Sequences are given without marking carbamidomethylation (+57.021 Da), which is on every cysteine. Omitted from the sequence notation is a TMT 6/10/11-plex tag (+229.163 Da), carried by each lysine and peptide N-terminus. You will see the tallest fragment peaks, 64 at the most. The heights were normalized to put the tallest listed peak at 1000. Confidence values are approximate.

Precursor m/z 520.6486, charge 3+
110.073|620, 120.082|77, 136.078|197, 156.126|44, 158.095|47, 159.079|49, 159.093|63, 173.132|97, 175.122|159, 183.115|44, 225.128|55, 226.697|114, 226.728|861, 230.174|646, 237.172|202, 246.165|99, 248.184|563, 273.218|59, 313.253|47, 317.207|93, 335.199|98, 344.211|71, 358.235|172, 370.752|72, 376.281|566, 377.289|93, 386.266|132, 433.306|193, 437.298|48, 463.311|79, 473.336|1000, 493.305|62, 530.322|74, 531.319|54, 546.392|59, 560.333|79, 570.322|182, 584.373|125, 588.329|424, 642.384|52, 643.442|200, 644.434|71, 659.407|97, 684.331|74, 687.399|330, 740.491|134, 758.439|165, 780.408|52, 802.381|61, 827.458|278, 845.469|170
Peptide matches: {"SPSSVASLEPK": "99%"}
Modifications: only the fixed ones | Formula: C63[13C]8H120N14[15N]2O22 | Theoretical neutral mass: 1558.8972 Da | Error: +17.1 ppm | Intensity explained: 52% | Bond coverage: 8 of 10 | Order not fixed by the main ion series: P2-S3, L8-E9
Fragment annotation: 376.281 is y1, 473.336 is y2, 237.172 is y2^2, 358.235 is y4^2, 530.322 is y8^2, 317.207 is b1, 588.329 is b4, 687.399 is b5, 758.439 is b6, 845.469 is b7, 584.373 is y3-H2O, 570.322 is b4-H2O, 827.458 is b7-H2O, 386.266 is a2, 560.333 is a4, 659.407 is a5, 159.079 is internal-AS, 230.174 is intact tag, 377.289 is y1 isotope

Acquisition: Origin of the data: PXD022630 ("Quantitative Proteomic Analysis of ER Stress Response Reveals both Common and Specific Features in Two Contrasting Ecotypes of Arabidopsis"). Organism of origin: Arabidopsis thaliana. Sample conditions: material: whole seedlings. Enzyme: trypsin. Fragmentation was carried out by HCD, with Q Exactive as the instrument.